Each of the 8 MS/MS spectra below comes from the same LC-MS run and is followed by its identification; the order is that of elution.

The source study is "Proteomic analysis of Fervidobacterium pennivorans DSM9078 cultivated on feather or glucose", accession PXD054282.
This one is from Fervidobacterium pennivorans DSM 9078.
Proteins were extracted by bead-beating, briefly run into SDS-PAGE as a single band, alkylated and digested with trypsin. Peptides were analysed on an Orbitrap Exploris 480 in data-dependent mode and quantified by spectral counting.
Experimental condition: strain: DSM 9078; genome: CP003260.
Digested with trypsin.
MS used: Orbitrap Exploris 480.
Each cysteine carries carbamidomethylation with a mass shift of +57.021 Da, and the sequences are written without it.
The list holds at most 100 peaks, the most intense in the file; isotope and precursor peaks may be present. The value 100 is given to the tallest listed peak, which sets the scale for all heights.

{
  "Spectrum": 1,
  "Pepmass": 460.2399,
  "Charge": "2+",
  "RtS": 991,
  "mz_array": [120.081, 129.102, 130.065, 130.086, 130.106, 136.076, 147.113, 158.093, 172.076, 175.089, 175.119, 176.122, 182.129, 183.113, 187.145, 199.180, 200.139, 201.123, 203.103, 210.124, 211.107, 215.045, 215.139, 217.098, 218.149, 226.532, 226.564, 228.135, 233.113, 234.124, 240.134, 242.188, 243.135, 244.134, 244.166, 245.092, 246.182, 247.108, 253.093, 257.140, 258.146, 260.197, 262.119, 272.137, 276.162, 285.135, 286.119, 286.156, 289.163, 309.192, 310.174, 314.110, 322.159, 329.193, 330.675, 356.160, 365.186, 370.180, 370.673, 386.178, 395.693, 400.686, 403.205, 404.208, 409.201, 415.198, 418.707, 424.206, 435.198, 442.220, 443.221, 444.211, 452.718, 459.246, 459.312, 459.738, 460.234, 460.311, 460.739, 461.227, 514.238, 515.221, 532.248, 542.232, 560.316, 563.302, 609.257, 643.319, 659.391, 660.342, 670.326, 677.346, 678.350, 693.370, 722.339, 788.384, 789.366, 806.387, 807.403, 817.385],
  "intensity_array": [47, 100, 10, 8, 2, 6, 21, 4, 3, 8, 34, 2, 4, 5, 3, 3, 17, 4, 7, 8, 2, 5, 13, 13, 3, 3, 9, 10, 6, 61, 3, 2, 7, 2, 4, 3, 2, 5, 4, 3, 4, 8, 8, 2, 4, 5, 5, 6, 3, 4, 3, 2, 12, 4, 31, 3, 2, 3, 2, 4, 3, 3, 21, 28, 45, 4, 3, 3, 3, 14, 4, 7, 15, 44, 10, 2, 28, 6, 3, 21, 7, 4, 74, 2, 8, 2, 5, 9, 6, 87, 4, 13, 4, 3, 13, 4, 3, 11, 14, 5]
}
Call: IENSSIEK (highly likely)
Mass error: -0.6 ppm
Protein match: Ribose-phosphate pyrophosphokinase (prs, H9UBV1)
Protein positions: 265-272
Order not fixed by the main ion series: S5-E7
Peak assignments: y1-H2O = 129.102 | y1 = 147.113 | y6 = 677.346 | a2 = 215.139 | y7 = 806.387 | y1-NH3 = 130.086 | b2 = 243.135 | b4 = 444.211 | y7-H2O = 788.384 | y6+i = 678.350 | y2-H2O = 258.146 | y7-NH3 = 789.366 | y1-H2O+i = 130.106 | y5 = 563.302

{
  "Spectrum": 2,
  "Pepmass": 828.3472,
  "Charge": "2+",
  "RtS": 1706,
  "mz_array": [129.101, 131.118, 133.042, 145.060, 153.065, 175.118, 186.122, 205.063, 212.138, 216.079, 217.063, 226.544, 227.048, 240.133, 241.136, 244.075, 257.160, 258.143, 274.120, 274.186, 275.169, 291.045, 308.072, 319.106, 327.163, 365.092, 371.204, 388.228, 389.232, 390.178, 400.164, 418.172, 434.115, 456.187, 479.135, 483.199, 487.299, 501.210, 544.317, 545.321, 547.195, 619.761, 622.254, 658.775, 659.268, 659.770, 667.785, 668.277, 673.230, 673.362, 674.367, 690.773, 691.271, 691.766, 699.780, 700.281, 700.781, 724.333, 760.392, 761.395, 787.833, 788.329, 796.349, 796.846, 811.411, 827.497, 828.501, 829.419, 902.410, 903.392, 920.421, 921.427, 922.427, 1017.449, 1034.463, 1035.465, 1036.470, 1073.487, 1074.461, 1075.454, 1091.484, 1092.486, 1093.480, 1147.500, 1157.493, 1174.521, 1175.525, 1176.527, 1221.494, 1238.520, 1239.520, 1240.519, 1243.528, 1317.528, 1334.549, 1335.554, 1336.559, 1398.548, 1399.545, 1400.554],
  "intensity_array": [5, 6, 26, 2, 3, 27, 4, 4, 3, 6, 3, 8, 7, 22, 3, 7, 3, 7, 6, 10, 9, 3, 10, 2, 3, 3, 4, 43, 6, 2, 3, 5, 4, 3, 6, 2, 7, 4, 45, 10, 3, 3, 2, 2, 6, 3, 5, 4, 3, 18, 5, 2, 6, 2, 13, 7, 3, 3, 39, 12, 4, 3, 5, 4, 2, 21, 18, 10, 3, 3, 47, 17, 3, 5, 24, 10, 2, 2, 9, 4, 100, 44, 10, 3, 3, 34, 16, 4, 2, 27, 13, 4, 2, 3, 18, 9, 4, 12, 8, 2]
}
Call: GSLCM[Oxidation]GNCSEGVNVR (almost certain)
Mass error: -3.8 ppm
Protein match: NADH:ubiquinone oxidoreductase 24 kD subunit (Ferpe_0856, H9UBS7)
Protein positions: 46-60
Order not fixed by the main ion series: G1-S2
Peak assignments: y10 = 1091.484 | y8 = 920.421 | y5 = 544.317 | y10+i = 1092.486 | y3 = 388.228 | y7 = 760.392 | y11-CH4SO = 1174.521 | y1 = 175.118 | y11 = 1238.520 | immonium C(cam) = 133.042 | y9 = 1034.463 | b3-H2O = 240.133 | y6 = 673.362 | y12-CH4SO = 1334.549 | y8+i = 921.427 | y11-CH4SO+i = 1175.525 | y11+i = 1239.520 | y12^2 = 699.780 | y7+i = 761.395 | y12 = 1398.548 | y2 = 274.186 | y10+2i = 1093.480 | CM[Oxidation] internal = 308.072 | y9+i = 1035.465 | y5+i = 545.321 | y10-NH3 = 1074.461 | y12-CH4SO+i = 1335.554 | y12+i = 1399.545 | y12^2+i = 700.281 | y4 = 487.299 | b3 = 258.143 | LC internal = 274.120 | y3+i = 389.232 | CM[Oxidation]GN internal = 479.135 | y12-NH3^2 = 691.271 | b4 = 418.172 | precursor-CH4SO^2 = 796.349 | y6+i = 674.367 | precursor-CH4SO^2+i = 796.846 | y11+2i = 1240.519 | b5-CH4SO = 501.210 | M[Oxidation]G internal = 205.063 | y11-CH4SO+2i = 1176.527 | y3-NH3 = 371.204 | y12-CH4SO+2i = 1336.559 | y11^2 = 619.761 | CM[Oxidation]G internal = 365.092 | y2-NH3 = 257.160 | y12^2+2i = 700.781 | b3-H2O+i = 241.136 | b5-H2O = 547.195 | y8-NH3 = 903.392 | b4-H2O = 400.164 | y8+2i = 922.427 | y8-H2O = 902.410 | a4 = 390.178 | y11-NH3 = 1221.494 | y12+2i = 1400.554 | y9+2i = 1036.470 | y12-H2O^2 = 690.773 | b2 = 145.060 | M[Oxidation]GN internal = 319.106

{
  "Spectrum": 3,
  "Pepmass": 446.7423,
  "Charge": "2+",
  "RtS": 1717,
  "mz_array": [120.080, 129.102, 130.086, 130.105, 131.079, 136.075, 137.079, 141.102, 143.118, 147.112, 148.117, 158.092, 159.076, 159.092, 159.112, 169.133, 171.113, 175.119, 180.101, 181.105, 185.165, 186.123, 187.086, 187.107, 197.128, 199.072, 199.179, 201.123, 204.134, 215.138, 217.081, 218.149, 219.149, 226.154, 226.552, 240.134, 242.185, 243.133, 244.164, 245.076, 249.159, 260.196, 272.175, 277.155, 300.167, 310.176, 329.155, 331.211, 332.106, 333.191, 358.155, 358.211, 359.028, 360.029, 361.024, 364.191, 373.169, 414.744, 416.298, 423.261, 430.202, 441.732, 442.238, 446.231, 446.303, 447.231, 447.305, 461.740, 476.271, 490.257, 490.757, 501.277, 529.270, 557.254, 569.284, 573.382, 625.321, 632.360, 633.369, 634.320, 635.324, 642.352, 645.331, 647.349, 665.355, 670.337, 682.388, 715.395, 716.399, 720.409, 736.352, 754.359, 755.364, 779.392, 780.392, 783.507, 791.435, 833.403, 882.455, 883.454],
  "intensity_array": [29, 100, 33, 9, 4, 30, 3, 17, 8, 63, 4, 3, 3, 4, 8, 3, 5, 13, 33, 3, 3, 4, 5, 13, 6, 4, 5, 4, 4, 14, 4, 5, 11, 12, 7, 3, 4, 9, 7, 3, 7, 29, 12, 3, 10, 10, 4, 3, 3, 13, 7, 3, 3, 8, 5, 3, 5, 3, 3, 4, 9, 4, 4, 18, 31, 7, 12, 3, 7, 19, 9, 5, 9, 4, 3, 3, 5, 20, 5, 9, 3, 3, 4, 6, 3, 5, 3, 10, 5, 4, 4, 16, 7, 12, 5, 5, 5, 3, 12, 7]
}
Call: IM[Oxidation]GVSEIK (almost certain)
Mass error: -3.9 ppm
Protein match: Chemotaxis protein CheA (Ferpe_0477, H9UAS3)
Protein positions: 254-261
Order not fixed by the main ion series: G3-V4, S5-E6
Peak assignments: y1-H2O = 129.102 | y1 = 147.112 | y1-NH3 = 130.086 | y2 = 260.196 | y6 = 632.360 | y7 = 779.392 | y7-CH4SO = 715.395 | y1-H2O+i = 130.105 | y4 = 476.271 | b2-CH4SO = 197.128 | y7+i = 780.392 | y7-CH4SO+i = 716.399 | y1+i = 148.117 | y2-H2O = 242.185 | precursor-CH4SO^2 = 414.744

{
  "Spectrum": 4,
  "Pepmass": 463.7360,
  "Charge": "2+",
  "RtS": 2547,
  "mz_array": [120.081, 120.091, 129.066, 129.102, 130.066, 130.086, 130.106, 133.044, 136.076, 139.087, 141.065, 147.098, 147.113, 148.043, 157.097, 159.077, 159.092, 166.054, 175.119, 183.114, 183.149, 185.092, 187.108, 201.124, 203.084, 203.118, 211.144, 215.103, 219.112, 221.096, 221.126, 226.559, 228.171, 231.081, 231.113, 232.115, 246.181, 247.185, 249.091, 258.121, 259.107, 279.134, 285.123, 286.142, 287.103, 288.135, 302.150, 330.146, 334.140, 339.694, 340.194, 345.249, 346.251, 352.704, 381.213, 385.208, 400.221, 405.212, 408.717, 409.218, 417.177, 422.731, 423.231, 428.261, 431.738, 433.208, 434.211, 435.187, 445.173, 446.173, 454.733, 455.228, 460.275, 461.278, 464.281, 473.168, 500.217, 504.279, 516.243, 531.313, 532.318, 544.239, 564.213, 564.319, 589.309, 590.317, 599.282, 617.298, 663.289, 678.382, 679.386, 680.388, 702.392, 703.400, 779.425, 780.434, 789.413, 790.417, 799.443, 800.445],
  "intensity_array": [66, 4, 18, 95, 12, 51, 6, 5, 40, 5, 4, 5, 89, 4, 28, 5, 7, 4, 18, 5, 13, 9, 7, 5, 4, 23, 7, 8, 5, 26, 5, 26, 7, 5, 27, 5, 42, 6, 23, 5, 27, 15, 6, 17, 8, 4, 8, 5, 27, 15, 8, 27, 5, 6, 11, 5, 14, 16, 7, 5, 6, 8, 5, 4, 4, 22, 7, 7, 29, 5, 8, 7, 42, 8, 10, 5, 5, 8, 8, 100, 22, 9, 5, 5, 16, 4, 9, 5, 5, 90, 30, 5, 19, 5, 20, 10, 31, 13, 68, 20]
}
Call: M[Oxidation]TFADVVK (almost certain)
Mass error: -0.5 ppm
Protein match: Tyrosine--tRNA ligase (tyrS, H9UEM8)
Protein positions: 133-140
Order not fixed by the main ion series: none
Peak assignments: y5 = 531.313 | y1-H2O = 129.102 | y6 = 678.382 | y1 = 147.113 | immonium F = 120.081 | y1-NH3 = 130.086 | y2 = 246.181 | y4 = 460.275 | y6+i = 679.386 | y3 = 345.249 | FAD internal = 334.140 | a2 = 221.096 | b2 = 249.091 | FADV internal = 433.208 | y5+i = 532.318 | y7 = 779.425 | ADV internal = 286.142 | y6^2 = 339.694 | y7-H2O^2 = 381.213 | y7+i = 780.434 | b2-CH4SO = 185.092 | y6^2+i = 340.194 | precursor-H2O^2 = 454.733 | y4+i = 461.278 | DV internal = 215.103 | y2-H2O = 228.171 | precursor-NH3^2 = 455.228 | DV-CO internal = 187.108 | FADV internal+i = 434.211 | TFAD internal = 435.187 | y1-H2O+i = 130.106 | y2+i = 247.185 | b2-H2O = 231.081 | ADVV internal = 385.208 | FA internal = 219.112 | b5-H2O = 564.213 | y6+2i = 680.388 | y3+i = 346.251 | precursor-CH4SO^2 = 431.738

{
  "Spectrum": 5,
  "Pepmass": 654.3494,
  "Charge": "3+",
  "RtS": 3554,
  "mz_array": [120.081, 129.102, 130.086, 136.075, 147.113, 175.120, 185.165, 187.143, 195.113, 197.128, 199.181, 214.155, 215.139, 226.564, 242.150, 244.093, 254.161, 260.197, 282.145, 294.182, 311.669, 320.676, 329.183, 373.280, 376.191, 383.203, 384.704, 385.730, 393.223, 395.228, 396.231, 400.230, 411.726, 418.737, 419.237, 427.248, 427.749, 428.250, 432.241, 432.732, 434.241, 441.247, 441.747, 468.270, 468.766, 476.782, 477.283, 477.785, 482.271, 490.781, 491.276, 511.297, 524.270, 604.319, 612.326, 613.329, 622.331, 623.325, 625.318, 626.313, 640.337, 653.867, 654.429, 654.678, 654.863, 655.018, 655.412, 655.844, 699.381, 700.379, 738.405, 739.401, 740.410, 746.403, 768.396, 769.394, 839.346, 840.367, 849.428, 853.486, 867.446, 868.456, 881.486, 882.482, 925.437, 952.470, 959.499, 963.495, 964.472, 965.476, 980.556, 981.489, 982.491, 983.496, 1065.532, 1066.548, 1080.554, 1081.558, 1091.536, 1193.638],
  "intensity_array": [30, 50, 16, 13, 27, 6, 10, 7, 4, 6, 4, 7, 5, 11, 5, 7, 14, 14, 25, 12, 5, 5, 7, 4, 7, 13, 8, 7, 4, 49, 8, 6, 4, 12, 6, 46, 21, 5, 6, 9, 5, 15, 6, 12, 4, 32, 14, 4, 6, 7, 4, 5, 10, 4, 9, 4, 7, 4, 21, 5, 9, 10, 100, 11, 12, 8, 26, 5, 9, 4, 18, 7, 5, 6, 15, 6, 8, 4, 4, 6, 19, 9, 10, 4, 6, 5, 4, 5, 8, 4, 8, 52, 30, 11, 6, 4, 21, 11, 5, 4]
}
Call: RPEKEQLVNELTETFK (almost certain)
Mass error: -0.1 ppm
Protein match: Large ribosomal subunit protein uL10 (rplJ, H9UF11)
Protein positions: 4-19
Order not fixed by the main ion series: R1-P2
Peak assignments: y8 = 981.489 | y1-H2O = 129.102 | y3 = 395.228 | y8+i = 982.491 | immonium F = 120.081 | y1 = 147.113 | y9 = 1080.554 | y5 = 625.318 | y7 = 867.446 | y6 = 738.405 | y1-NH3 = 130.086 | b6 = 768.396 | b7^2 = 441.247 | b2 = 254.161 | b3 = 383.203 | y2 = 294.182 | y9+i = 1081.558 | y8+2i = 983.496 | b7 = 881.486 | y4 = 524.270 | b7-NH3^2 = 432.732 | y7+i = 868.456 | b10^2 = 612.326 | b5 = 640.337 | y8-NH3 = 964.472 | y3+i = 396.231 | b8 = 980.556 | b6^2 = 384.704 | LT-CO internal = 187.143 | y6+i = 739.401 | b6-NH3^2 = 376.191 | QL-CO internal = 214.155 | b8^2 = 490.781 | b5-H2O = 622.331 | NE internal = 244.093 | b7^2+i = 441.747 | b6+i = 769.394 | LT-H2O internal = 197.128 | a7 = 853.486 | b8-NH3^2 = 482.271 | b7-H2O^2 = 432.241 | b4 = 511.297 | QL internal = 242.150 | y6+2i = 740.410 | LT internal = 215.139 | b5-H2O^2 = 311.669 | b5^2 = 320.676 | y7-H2O = 849.428 | b7+i = 882.482 | y10 = 1193.638 | y8-NH3+i = 965.476

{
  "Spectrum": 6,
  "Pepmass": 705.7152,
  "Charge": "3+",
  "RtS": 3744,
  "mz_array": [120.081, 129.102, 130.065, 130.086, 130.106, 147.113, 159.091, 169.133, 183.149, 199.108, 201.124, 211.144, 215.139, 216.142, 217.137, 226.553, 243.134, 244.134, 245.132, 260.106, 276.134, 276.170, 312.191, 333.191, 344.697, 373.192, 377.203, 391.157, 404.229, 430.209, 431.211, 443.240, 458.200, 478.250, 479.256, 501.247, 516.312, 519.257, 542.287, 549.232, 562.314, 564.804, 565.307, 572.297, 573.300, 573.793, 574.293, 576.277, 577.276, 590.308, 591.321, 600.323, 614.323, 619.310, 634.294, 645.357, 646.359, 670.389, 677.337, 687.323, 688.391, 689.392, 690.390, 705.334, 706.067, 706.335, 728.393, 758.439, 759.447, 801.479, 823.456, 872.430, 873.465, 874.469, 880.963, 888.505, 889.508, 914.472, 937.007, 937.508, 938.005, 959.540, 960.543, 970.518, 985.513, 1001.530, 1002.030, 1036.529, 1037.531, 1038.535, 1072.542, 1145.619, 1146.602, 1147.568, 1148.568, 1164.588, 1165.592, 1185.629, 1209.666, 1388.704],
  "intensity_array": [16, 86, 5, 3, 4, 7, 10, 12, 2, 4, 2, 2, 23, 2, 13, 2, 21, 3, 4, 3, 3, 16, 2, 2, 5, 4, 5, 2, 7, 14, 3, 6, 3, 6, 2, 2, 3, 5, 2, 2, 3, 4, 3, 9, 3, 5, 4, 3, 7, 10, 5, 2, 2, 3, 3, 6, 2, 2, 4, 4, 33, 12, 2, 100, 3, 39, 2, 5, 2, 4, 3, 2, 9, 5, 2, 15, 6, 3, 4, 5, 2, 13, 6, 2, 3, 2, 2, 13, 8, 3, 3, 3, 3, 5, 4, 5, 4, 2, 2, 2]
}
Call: LELDKKNEWASLPLTTEK (almost certain)
Mass error: -1.0 ppm
Protein match: Carbohydrate ABC transporter substrate-binding protein, CUT1 family (Ferpe_0815, H9UBN8)
Protein positions: 318-335
Order not fixed by the main ion series: L3-K6, N7-E8, P13-L14, T16-E17
Peak assignments: y1-H2O = 129.102 | y6 = 688.391 | a2 = 215.139 | b2 = 243.134 | y8 = 888.505 | y9 = 959.540 | y6+i = 689.392 | immonium W = 159.091 | y1 = 147.113 | y8+i = 889.508 | y4 = 478.250 | y9+i = 960.543 | y3 = 377.203 | y16^2+i = 937.508 | y6^2 = 344.697 | y16^2 = 937.007 | y7 = 801.479 | y1-H2O+i = 130.106 | y10-NH3^2 = 564.804 | y1-NH3 = 130.086 | b2+i = 244.134 | y10 = 1145.619 | y10-NH3^2+i = 565.307 | b8 = 970.518 | a2+i = 216.142 | y16^2+2i = 938.005 | y17^2 = 1001.530 | y17^2+i = 1002.030 | PLT internal = 312.191 | b10^2 = 614.323 | y4+i = 479.256 | y6+2i = 690.390 | y12 = 1388.704
Another precursor seems to contribute: LMQYDIEQQLK (2+, m/z 704.86): b2 = 245.132 | b3 = 373.192 | y4 = 516.312 | y5 = 645.357 | y6 = 758.439 | y7 = 873.465 | y8 = 1036.529 | y9 = 1164.588

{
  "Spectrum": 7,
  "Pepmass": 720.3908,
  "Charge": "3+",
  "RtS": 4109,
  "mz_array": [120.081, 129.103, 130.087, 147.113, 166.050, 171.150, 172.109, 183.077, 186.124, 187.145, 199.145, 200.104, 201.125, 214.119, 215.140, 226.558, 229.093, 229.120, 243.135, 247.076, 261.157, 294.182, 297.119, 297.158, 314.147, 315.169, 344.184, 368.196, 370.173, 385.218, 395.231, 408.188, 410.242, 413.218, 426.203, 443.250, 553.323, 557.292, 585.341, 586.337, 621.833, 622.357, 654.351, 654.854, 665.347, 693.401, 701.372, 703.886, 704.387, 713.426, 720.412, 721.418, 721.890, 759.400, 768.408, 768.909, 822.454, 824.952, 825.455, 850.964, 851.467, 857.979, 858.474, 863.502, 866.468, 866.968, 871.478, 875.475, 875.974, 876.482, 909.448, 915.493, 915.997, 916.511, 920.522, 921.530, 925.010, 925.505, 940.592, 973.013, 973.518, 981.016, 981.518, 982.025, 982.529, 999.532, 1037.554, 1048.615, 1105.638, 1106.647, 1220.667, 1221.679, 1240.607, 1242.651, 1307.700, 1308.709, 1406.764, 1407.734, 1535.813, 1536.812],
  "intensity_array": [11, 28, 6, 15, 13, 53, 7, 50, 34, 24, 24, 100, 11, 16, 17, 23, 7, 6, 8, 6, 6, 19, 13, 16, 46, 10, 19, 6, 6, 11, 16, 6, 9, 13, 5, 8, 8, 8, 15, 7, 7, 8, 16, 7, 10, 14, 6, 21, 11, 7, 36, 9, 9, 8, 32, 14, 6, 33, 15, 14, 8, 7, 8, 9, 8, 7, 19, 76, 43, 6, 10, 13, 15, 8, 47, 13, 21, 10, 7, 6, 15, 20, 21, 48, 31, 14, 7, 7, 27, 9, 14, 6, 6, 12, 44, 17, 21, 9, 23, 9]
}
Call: VVMDAEEAFNIVKKPLNNK (highly likely)
Mass error: +2.3 ppm
Protein match: PDZ domain-containing protein (Ferpe_0387, H9UAI4)
Protein positions: 530-548
Order not fixed by the main ion series: E6-I11, V12-K13, P15-N17
Peak assignments: a2 = 171.150 | y1-H2O = 129.103 | b2 = 199.145 | y17^2+i = 981.518 | y17^2 = 981.016 | y1 = 147.113 | y16^2+i = 915.997 | y5 = 585.341 | y16^2 = 915.493 | immonium F = 120.081 | y15^2+i = 858.474 | y8 = 940.592 | y15^2 = 857.979 | y6 = 713.426 | y2 = 261.157 | y14^2 = 822.454 | y1-NH3 = 130.087

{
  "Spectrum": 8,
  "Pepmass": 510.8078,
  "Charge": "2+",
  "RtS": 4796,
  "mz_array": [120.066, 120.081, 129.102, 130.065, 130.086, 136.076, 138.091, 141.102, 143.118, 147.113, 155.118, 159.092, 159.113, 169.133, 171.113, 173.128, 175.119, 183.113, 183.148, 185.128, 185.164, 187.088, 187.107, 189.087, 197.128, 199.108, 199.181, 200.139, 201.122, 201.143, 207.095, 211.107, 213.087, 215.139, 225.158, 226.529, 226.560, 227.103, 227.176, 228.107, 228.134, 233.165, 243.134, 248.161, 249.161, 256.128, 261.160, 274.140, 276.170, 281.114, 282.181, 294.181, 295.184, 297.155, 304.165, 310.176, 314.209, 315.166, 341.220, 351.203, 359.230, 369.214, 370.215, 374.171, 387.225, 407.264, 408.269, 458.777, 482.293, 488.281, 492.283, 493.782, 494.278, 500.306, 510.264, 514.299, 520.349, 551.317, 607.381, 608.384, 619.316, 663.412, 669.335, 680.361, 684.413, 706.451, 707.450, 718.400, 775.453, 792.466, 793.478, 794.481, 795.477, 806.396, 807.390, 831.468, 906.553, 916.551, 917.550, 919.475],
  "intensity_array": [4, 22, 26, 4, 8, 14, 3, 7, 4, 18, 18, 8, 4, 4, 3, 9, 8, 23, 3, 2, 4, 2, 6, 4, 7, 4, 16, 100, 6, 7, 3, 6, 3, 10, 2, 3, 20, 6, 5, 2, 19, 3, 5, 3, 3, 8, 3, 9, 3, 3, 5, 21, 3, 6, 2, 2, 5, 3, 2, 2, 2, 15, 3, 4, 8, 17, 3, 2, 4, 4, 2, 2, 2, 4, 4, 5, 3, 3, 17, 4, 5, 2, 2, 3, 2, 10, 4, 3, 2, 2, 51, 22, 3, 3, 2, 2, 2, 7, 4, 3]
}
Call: NLSVSILFK (almost certain)
Mass error: -0.5 ppm
Protein match: Ribose-phosphate pyrophosphokinase (prs, H9UBV1)
Protein positions: 307-315
Order not fixed by the main ion series: N1-L2
Peak assignments: a2 = 200.139 | y7 = 793.478 | y1-H2O = 129.102 | LS-H2O internal = 183.113 | immonium F = 120.081 | y7+i = 794.481 | y2 = 294.181 | b2 = 228.134 | y1 = 147.113 | y5 = 607.381 | y3 = 407.264 | IL-CO internal = 199.181 | y6 = 706.451 | LS-CO internal = 173.128 | SVS internal = 274.140 | LSVS internal = 387.225 | SVS-H2O internal = 256.128 | y1-NH3 = 130.086 | a2+i = 201.143 | LS internal = 201.122 | b2-NH3 = 211.107 | b3-H2O = 297.155 | SV internal = 187.107 | SIL internal = 314.209 | IL internal = 227.176 | SV-CO internal = 159.113 | y6+i = 707.450 | y5+i = 608.384 | y7+2i = 795.477 | y4 = 520.349 | y2+i = 295.184 | y3+i = 408.269 | LF-CO internal = 233.165 | LF internal = 261.160 | b3 = 315.166 | y2-H2O = 276.170